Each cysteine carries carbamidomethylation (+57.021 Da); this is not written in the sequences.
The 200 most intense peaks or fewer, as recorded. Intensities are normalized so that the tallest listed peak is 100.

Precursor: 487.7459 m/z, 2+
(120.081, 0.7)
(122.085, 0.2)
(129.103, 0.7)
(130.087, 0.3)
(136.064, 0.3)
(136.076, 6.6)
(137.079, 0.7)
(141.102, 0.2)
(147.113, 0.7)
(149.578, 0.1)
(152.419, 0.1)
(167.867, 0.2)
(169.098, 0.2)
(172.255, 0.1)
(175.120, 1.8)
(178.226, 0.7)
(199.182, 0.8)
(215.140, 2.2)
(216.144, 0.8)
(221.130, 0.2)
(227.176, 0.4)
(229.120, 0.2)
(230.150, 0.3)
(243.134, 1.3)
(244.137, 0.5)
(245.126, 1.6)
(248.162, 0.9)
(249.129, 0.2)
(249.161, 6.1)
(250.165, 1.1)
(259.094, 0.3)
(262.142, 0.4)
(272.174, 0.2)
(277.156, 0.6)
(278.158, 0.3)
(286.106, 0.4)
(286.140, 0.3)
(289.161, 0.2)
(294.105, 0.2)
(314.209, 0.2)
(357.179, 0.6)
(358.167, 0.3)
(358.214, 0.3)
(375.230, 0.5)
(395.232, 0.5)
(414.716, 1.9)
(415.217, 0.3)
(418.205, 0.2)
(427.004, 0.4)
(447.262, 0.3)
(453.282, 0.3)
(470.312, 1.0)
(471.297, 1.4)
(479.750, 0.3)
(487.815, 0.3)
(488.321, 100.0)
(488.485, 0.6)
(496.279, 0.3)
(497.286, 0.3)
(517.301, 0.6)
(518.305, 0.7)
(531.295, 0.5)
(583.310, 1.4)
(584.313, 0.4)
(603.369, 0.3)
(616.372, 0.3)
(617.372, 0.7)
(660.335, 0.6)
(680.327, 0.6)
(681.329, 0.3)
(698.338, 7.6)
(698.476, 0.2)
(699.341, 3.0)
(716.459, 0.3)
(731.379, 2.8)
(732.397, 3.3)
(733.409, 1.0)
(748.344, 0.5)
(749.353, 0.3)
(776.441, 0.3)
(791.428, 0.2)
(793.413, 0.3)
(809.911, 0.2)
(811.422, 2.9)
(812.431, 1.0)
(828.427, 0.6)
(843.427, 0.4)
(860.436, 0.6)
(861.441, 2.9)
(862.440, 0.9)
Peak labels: 147.113 [y1+ +K], 248.162 [y2+ +T], 395.232 [y3+ +F], 496.279 [y4+ +T], 583.310 [y5+ +S], 698.338 [y6+ +D], 811.422 [y7+ +L], 277.156 [b2+ +YL], 129.103 [y1-H2O+], 130.087 [y1-NH3+], 230.150 [y2-H2O+], 680.327 [y6-H2O+], 793.413 [y7-H2O+], 249.161 [a2+], 229.120 [internal-LD], 120.081 [F immonium], 136.076 [Y immonium], 137.079 [Y immonium isotope], 250.165 [a2+ isotope], 278.158 [b2+ isotope], 584.313 [y5+ isotope], 681.329 [y6-H2O+ isotope], 699.341 [y6+ isotope], 812.431 [y7+ isotope]
Likeliest peptide: YLDSTFTK [very high]
Modifications: none
Precursor error: +1.6 ppm
Explained intensity: 21%
Bond coverage: 7 of 7
Measured neutral mass: 973.477 Da
Residues whose order the peaks leave open: none

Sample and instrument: The protein sample was treated with trypsin for digestion. Note that the data were acquired on Orbitrap Fusion Lumos with HCD fragmentation.